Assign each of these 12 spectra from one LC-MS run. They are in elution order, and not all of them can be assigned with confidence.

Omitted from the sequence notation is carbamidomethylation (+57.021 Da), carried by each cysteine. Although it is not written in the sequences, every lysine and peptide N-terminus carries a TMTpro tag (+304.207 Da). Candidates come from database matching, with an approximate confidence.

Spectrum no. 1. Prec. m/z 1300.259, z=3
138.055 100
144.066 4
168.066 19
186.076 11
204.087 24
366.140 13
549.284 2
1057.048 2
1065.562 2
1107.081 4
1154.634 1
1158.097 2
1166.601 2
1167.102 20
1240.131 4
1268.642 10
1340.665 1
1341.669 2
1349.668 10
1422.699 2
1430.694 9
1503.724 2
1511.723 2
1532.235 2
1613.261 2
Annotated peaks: no assignments
Potential peptides: no confident match
Measured neutral mass: 3897.755 Da

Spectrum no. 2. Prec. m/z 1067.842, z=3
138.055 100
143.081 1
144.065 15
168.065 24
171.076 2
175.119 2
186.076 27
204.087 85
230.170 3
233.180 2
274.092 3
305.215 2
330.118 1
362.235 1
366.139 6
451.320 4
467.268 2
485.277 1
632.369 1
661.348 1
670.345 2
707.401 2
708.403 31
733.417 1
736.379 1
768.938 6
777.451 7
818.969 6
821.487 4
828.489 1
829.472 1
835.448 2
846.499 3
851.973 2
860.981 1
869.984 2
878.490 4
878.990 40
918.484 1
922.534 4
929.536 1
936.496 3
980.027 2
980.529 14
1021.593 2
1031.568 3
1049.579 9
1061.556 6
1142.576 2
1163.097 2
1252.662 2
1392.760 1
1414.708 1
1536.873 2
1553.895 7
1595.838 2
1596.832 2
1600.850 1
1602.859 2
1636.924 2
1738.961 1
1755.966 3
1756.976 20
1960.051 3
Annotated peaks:
y1: 451.32
y3: 708.40
y4: 821.49
y5: 922.53
y6: 1021.59
b1: 362.24
b4: 632.37
b5: 733.42
b6: 846.50
b6-18: 828.49
b6-17: 829.47
HexNAc fragment: 138.06
HexNAc fragment: 144.07
HexNAc-2H2O: 168.07
HexNAc-H2O: 186.08
HexNAc: 204.09
HexHexNAc: 366.14
Y0^2: 777.45
Y1^2: 878.99
Y2^2: 980.53
Y3^2: 1061.56
Y4^2: 1142.58
Y0: 1553.90
Y1: 1756.98
Y2: 1960.05
intact tag: 305.22
Potential peptides:
1. GGNVTLPCK carrying about 1648 Da of N-glycan of unsettled composition - fairly high, 90%
Measured neutral mass: 3200.504 Da

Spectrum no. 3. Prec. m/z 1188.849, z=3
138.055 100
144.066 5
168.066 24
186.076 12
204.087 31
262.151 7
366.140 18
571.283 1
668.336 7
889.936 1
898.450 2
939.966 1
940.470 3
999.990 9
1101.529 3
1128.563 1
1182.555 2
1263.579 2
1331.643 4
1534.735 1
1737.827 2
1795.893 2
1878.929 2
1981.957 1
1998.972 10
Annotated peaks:
y2: 262.15
y5: 571.28
y6: 668.34
y10: 1101.53
b7: 1128.56
b11: 1534.74
HexNAc fragment: 138.06
HexNAc fragment: 144.07
HexNAc-2H2O: 168.07
HexNAc-H2O: 186.08
HexNAc: 204.09
HexHexNAc: 366.14
Y0^2: 898.45
Y1^2: 999.99
Y3^2: 1182.56
Y4^2: 1263.58
Y0: 1795.89
Y1: 1998.97
Potential peptides:
1. FENQTGFPPPDSR with an N-glycan of about 1769 Da, composition not settled - fairly high, 90%
Measured neutral mass: 3563.525 Da

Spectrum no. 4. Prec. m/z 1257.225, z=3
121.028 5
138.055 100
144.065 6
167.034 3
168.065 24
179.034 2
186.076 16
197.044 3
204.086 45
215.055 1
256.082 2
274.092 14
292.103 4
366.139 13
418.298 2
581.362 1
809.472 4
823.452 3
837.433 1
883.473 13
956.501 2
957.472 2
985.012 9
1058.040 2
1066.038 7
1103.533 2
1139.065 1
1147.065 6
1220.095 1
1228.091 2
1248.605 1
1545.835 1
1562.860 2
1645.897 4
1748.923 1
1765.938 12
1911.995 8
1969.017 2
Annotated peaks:
b1: 418.30
b2: 581.36
b4: 809.47
HexNAc fragment: 138.06
HexNAc fragment: 144.07
HexNAc-2H2O: 168.07
HexNAc-H2O: 186.08
HexNAc: 204.09
NeuAc-H2O: 274.09
NeuAc: 292.10
HexHexNAc: 366.14
Y1^2: 883.47
Y1+Fuc^2: 956.50
Y2^2: 985.01
Y2+Fuc^2: 1058.04
Y3^2: 1066.04
Y4^2: 1147.07
Y5^2: 1228.09
Y0: 1562.86
Y1: 1765.94
Y1+Fuc: 1912.00
Y2: 1969.02
Potential peptides:
1. LYLDHNNLTR, glycosylated (about 2206 Da of glycan, composition uncertain), taking the precursor as the M+1 isotope peak - fairly high, 90%
Measured neutral mass: 3768.653 Da

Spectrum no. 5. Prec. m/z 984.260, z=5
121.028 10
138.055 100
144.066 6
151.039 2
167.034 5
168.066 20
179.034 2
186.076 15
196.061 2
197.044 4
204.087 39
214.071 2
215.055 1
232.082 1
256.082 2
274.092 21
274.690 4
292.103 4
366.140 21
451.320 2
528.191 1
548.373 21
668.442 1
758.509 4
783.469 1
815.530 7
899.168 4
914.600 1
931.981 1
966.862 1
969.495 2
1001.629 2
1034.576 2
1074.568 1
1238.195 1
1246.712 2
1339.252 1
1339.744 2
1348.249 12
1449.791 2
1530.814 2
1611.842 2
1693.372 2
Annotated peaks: no assignments
Potential peptides: unknown
Measured neutral mass: 4916.264 Da

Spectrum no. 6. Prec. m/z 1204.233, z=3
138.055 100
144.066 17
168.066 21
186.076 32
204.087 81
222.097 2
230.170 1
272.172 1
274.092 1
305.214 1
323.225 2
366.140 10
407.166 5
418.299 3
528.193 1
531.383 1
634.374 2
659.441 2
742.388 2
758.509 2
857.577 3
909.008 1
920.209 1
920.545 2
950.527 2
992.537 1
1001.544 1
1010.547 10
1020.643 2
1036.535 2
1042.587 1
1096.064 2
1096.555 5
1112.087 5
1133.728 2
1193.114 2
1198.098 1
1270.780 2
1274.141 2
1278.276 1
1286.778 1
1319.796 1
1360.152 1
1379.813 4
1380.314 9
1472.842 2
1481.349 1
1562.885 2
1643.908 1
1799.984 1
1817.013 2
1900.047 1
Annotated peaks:
y2: 272.17
b1: 418.30
b3: 634.37
HexNAc fragment: 138.06
HexNAc fragment: 144.07
HexNAc-2H2O: 168.07
HexNAc-H2O: 186.08
HexNAc: 204.09
HexHexNAc: 366.14
Hex2HexNAc: 528.19
Y0^2: 909.01
Y1^2: 1010.55
Y2^2: 1112.09
Y3^2: 1193.11
Y4^2: 1274.14
Y0: 1817.01
intact tag: 305.21
Potential peptides:
1. ITDIENGSLANIPR, glycosylated (about 1794 Da of glycan, composition uncertain) - fairly high, 90%
Measured neutral mass: 3609.677 Da

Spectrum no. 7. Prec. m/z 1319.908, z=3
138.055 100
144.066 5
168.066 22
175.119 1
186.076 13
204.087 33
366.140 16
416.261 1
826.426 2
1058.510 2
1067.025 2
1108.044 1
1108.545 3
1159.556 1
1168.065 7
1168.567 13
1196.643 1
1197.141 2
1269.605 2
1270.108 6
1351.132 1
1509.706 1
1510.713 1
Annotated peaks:
y1: 175.12
y3: 416.26
b5: 826.43
y9-17: 1058.51
HexNAc fragment: 138.06
HexNAc fragment: 144.07
HexNAc-2H2O: 168.07
HexNAc-H2O: 186.08
HexNAc: 204.09
HexHexNAc: 366.14
Y1^2: 1168.07
Y2^2: 1269.61
Y1^2 iso1: 1168.57
Y2^2 iso1: 1270.11
Potential peptides:
1. GTFTDCALAN[Glycan:HexNAc5Hex5]MTEQIR - fairly high, 90%
Chemical formula: C153[13C]7H262N28[15N]2O80S2 | Backbone bonds with an ion: 3 of 15 | Source protein: Collagen alpha-2(VI) chain (COL6A2, P12110) | Species: Homo sapiens | Measured neutral mass: 3956.702 Da

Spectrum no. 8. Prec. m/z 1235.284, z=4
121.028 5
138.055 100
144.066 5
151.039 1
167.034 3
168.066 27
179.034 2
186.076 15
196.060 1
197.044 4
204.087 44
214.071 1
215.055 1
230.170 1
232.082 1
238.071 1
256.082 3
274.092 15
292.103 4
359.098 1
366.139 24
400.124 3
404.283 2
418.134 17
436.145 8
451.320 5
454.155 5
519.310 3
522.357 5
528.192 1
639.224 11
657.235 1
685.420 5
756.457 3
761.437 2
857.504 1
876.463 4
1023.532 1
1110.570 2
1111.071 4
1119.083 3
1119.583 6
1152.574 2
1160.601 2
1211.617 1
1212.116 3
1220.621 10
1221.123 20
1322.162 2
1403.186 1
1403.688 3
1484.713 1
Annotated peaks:
y1: 451.32
y2: 522.36
y3: 685.42
y4: 756.46
y5: 857.50
b1: 404.28
b2: 519.31
b4: 761.44
b5: 876.46
b6: 1023.53
b7: 1152.57
HexNAc fragment: 138.06
HexNAc fragment: 144.07
HexNAc-2H2O: 168.07
HexNAc-H2O: 186.08
HexNAc: 204.09
NeuAc-H2O: 274.09
NeuAc: 292.10
HexHexNAc: 366.14
Hex2HexNAc: 528.19
HexHexNAcNeuAc: 657.24
Y0^2: 1119.08
Y1^2: 1220.62
Y2^2: 1322.16
Y3^2: 1403.19
Y0^2 iso1: 1119.58
Y1^2 iso1: 1221.12
Y3^2 iso1: 1403.69
Potential peptides:
1. VDLEDFEN[Glycan:HexNAc5Hex5NeuAc3]NTAYAK as its M+2 isotope - fairly high, 90%
Chemical formula: C190[13C]14H321N27[15N]4O107 | Backbone bonds with an ion: 11 of 13 | Source protein: Microfibril-associated glycoprotein 4 (MFAP4, P55083) | Species: Homo sapiens | Measured neutral mass: 4937.107 Da (M+2 peak)

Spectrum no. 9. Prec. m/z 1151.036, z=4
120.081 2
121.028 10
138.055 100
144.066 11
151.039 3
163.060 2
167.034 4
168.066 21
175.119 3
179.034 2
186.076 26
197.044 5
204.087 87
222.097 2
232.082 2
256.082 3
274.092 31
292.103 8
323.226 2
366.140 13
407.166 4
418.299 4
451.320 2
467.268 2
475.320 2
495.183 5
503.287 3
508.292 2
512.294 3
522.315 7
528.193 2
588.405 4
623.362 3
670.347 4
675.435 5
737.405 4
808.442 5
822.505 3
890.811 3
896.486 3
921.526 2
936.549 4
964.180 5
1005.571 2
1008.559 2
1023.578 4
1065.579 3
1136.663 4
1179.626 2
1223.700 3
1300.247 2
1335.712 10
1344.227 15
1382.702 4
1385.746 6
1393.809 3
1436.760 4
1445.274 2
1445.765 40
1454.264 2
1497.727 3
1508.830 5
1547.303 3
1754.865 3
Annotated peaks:
y1: 175.12
y4: 522.32
y5: 623.36
y6: 737.41
y7: 808.44
y8: 921.53
y9: 1008.56
y10: 1065.58
y11: 1179.63
b1: 418.30
b2: 475.32
b3: 588.41
b4: 675.44
b5: 822.51
b6: 936.55
b7: 1023.58
b8: 1136.66
b9: 1223.70
b11: 1393.81
b12: 1508.83
b7-18: 1005.57
HexNAc fragment: 138.06
HexNAc fragment: 144.07
HexNAc-2H2O: 168.07
HexNAc-H2O: 186.08
HexNAc: 204.09
NeuAc-H2O: 274.09
NeuAc: 292.10
HexHexNAc: 366.14
Hex2HexNAc: 528.19
Y0^3: 896.49
Y1^3: 964.18
Y0^2: 1344.23
Y1^2: 1445.77
Y2^2: 1547.30
imm F: 120.08
Potential peptides:
1. LGLSFNSISAVDN[Glycan:HexNAc4Hex5NeuAc1]GSLANTPHLR - fairly high, 90%
Chemical formula: C184[13C]7H311N37[15N]2O90 | Backbone bonds with an ion: 19 of 22 | Source protein: Decorin (DCN, P07585) | Species: Homo sapiens | Measured neutral mass: 4600.115 Da

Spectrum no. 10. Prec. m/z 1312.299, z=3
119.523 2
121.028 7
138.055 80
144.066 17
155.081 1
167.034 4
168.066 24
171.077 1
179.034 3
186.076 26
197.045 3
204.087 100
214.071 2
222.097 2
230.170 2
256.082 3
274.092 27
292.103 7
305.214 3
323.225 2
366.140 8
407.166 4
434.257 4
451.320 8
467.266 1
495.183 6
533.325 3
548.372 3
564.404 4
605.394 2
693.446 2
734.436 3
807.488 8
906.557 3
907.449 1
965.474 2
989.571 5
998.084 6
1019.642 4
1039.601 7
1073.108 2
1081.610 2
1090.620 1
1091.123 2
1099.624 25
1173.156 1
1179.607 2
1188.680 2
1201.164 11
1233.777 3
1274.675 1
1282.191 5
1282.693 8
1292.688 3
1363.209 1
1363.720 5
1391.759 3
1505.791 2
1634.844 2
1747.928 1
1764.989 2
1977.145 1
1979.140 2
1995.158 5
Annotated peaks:
y1: 451.32
y2: 564.40
y3: 693.45
y4: 807.49
y5: 906.56
y6: 1019.64
y8: 1233.78
b1: 434.26
b2: 533.33
b8: 1188.68
HexNAc fragment: 138.06
HexNAc fragment: 144.07
HexNAc-2H2O: 168.07
HexNAc-H2O: 186.08
HexNAc: 204.09
HexHexNAc: 366.14
Y0^2: 998.08
Y1^2: 1099.62
Y2^2: 1201.16
Y3^2: 1282.19
Y4^2: 1363.21
Y0: 1995.16
intact tag: 305.21
Y3^2 iso1: 1282.69
Potential peptides:
1. EVNDTLLVNELK with an N-glycan of about 1940 Da, composition not settled - fairly high, 90%
Measured neutral mass: 3933.875 Da

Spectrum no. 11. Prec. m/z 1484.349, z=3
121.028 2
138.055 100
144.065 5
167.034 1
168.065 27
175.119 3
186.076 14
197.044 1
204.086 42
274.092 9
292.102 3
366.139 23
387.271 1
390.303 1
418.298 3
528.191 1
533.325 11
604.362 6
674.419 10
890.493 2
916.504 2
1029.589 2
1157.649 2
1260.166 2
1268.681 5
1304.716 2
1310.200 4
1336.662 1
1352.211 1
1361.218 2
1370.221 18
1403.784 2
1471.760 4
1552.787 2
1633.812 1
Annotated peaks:
y1: 175.12
y3: 387.27
y6: 674.42
y8: 890.49
b1: 418.30
b2: 533.33
b3: 604.36
b6: 916.50
b7: 1029.59
b8: 1157.65
b9: 1304.72
b10: 1403.78
a1: 390.30
HexNAc fragment: 138.06
HexNAc fragment: 144.07
HexNAc-2H2O: 168.07
HexNAc-H2O: 186.08
HexNAc: 204.09
NeuAc-H2O: 274.09
NeuAc: 292.10
HexHexNAc: 366.14
Hex2HexNAc: 528.19
Y0^2: 1268.68
Y1^2: 1370.22
Y2^2: 1471.76
Y3^2: 1552.79
Y4^2: 1633.81
Potential peptides:
1. LDAPTNLQFVN[Glycan:HexNAc4Hex5NeuAc1]ETDSTVLVR as its M+1 isotope - fairly high, 90%
Chemical formula: C178[13C]7H302N32[15N]2O90 | Backbone bonds with an ion: 12 of 19 | Source protein: Fibronectin (FN1, P02751) | Species: Homo sapiens | Measured neutral mass: 4450.025 Da (M+1 peak)

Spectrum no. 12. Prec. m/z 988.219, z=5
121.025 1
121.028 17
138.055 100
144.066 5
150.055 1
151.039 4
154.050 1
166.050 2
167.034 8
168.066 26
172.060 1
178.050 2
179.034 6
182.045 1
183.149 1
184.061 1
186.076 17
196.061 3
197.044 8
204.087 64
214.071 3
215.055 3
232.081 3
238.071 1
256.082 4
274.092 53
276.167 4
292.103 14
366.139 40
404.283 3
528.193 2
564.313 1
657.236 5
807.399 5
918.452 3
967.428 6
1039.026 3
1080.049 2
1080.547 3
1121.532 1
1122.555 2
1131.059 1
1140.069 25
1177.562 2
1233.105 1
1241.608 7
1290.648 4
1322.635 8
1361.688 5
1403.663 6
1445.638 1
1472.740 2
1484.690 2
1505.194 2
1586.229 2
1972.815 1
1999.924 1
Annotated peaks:
y2: 276.17
b1: 404.28
b2: 564.31
b4: 807.40
b5: 967.43
b7: 1177.56
b8: 1290.65
b9: 1361.69
HexNAc fragment: 138.06
HexNAc fragment: 144.07
HexNAc-2H2O: 168.07
HexNAc-H2O: 186.08
HexNAc: 204.09
NeuAc-H2O: 274.09
NeuAc: 292.10
HexHexNAc: 366.14
Hex2HexNAc: 528.19
HexHexNAcNeuAc: 657.24
Y1^2: 1140.07
Y2^2: 1241.61
Y3^2: 1322.64
Y4^2: 1403.66
Y5^2: 1484.69
Potential peptides:
1. VCQDCPLLAPLN[Glycan:HexNAc5Hex6NeuAc3]DTR - fairly high, 90%
Chemical formula: C190[13C]7H323N31[15N]2O107S2 | Backbone bonds with an ion: 8 of 14 | Source protein: Alpha-2-HS-glycoprotein (AHSG, P02765) | Species: Homo sapiens | Measured neutral mass: 4936.059 Da

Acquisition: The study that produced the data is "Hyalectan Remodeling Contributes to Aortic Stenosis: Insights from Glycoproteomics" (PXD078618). Species: Homo sapiens. Protease used: trypsin. Fragment spectra were generated by HCD and measured on Orbitrap Ascend.